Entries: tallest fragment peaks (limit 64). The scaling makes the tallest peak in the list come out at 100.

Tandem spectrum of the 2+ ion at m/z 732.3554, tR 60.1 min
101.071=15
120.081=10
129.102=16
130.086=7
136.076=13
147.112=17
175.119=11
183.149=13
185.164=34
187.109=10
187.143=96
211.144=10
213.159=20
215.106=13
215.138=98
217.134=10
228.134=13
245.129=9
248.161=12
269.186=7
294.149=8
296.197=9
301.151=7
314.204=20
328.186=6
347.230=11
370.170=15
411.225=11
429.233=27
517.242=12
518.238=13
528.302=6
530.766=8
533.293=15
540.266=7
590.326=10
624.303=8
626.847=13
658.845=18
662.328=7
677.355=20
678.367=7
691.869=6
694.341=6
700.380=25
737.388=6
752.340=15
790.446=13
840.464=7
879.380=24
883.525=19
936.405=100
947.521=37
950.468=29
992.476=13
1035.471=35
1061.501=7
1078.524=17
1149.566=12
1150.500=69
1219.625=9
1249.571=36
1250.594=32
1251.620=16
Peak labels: 147.112 -> y1 +K, 347.230 -> y3 +SL, 533.293 -> y5 +GE, 662.328 -> y6 +E, 879.380 -> y8 +GC[Carbamidomethyl], 936.405 -> y9 +G, 1035.471 -> y10 +V, 518.238 -> y10++, 1150.500 -> y11 +D, 1249.571 -> y12 +V, 215.138 -> b2 +TL, 314.204 -> b3 +V, 429.233 -> b4 +D, 528.302 -> b5 +V, 129.102 -> y1-H2O, 130.086 -> y1-NH3, 296.197 -> b3-H2O, 411.225 -> b4-H2O, 187.143 -> a2, 185.164 -> internal LV-CO, 213.159 -> internal LV, 328.186 -> internal LVD
Candidate: TLVDVGGC[Carbamidomethyl]EGESLK (very high)
Precursor error: -0.8 ppm
Intensity explained: 55%
Bonds covered: 9 of 13
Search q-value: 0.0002
From protein: O-methyltransferase domain-containing protein (Mp_5g06850, A0AAF6BFQ5)
Probably mixed in: FPGSQPILTTQM[Oxidation]K, charge 2, m/z 732.38; its peaks: 245.129 -> b2, 294.149 -> y2, 517.242 -> b5, 624.303 -> y5, 737.388 -> y6, 840.464 -> b8, 947.521 -> y8, 1219.625 -> y11

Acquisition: Sampled organism(s): Marchantia polymorpha. Sample conditions: run type: fraction series; material: thallus with rhizoids; pooled conditions: Tak-1, Tak-2, Mpfer-1, Mpmri-1; extract: strong cation exchange fractionation; fraction: SCX fraction 5. The enzyme used for digestion was trypsin. Acquisition: HCD on Q Exactive Plus.